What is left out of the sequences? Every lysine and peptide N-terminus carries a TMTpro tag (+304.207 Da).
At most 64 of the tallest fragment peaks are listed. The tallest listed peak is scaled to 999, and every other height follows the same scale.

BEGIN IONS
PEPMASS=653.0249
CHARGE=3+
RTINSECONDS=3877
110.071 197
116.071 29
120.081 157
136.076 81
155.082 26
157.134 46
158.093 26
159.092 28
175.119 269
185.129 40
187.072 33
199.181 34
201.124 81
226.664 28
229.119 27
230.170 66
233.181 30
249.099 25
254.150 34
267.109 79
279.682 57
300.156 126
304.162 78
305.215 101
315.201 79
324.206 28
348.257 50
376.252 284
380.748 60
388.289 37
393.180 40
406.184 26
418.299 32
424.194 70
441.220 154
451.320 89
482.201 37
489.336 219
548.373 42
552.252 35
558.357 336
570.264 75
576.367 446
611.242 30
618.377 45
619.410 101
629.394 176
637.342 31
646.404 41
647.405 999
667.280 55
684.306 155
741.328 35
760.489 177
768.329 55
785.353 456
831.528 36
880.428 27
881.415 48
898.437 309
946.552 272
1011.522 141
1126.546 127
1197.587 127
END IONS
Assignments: y1 175.119, y2 304.162, y3 441.220, y4 570.264, y5 684.306, y6 785.353, y6++ 393.180, y7 898.437, y8 1011.522, y9 1126.546, y10 1197.587, b1 376.252, b2 489.336, b3 576.367, b4 647.405, b5 760.489, b6 831.528, b7 946.552, y1-NH3 158.093, y3-NH3 424.194, y4-H2O 552.252, y5-NH3 667.280, y6-NH3 768.329, y7-H2O 880.428, y7-NH3 881.415, b3-H2O 558.357, b4-H2O 629.394, a1 348.257, a3 548.373, a4 619.410, AI-CO internal 157.134, AI internal 185.129, AD internal 187.072, LS internal 201.124, DL internal 229.119, EH-H2O internal 249.099, EH internal 267.109, IAD internal 300.156, TNEH internal 482.201, Imm-H 110.071, cleaved tag 305.215
Candidate peptides:
  ALSAIADLLTNEHER: 99%
Elemental formula: C78[13C]7H142N22[15N]2O28
Precursor mass error: -3.7 ppm
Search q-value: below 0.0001
Taxon: Homo sapiens
Precursor neutral mass: 1956.053 Da

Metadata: The sample analysed here came from Homo sapiens. Experimental condition: strain: LNCaP; material: nuclear lysate. The sample was digested using trypsin. Run on Orbitrap Exploris 480, fragmented with HCD.